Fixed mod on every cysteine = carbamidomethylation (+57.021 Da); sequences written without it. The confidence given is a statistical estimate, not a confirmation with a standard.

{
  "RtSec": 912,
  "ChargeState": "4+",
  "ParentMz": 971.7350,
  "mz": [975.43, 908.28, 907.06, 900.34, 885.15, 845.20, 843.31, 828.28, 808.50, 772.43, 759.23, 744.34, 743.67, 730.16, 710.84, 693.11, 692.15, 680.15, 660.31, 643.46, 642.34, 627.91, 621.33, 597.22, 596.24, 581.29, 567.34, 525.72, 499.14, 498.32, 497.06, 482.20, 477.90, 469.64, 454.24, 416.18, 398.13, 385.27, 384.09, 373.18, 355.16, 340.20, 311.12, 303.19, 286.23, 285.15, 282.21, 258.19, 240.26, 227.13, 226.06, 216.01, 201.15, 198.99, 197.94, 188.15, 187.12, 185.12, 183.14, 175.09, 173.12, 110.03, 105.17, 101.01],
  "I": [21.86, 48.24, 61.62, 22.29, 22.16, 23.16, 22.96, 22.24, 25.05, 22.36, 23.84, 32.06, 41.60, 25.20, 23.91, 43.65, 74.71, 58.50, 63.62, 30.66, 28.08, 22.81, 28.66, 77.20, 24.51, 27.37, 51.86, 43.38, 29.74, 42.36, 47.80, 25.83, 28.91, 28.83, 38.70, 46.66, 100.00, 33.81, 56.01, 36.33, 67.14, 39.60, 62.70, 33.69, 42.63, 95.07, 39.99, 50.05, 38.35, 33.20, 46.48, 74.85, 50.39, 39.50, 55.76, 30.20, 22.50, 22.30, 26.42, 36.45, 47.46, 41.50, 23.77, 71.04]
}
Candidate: LSQSVIDGVTVLGGQFHDYGLLTTPQLHYM(ox)VYCR
Certainty: 90%
Molecular formula: C174H267N45O52S2; Monoisotopic mass: 3882.9073 Da; Explained intensity: 16%; Cleavages seen: 6 of 33; Observed mass: 3882.911 Da
Explained peaks: Imm-H (110.03); a(2)+ (173.12); y(1)+ (175.09); b(2)-H2O+ (183.14); b(2)+ (201.15); b(4)+ (416.18); y(3)+ (498.32); y(4)+ (597.22); y(5)+ (744.34); a(8)+ (772.43)

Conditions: The digestion used trypsin. Acquired on Orbitrap Fusion Lumos. The fragment scans are low resolution (about ±0.5 m/z).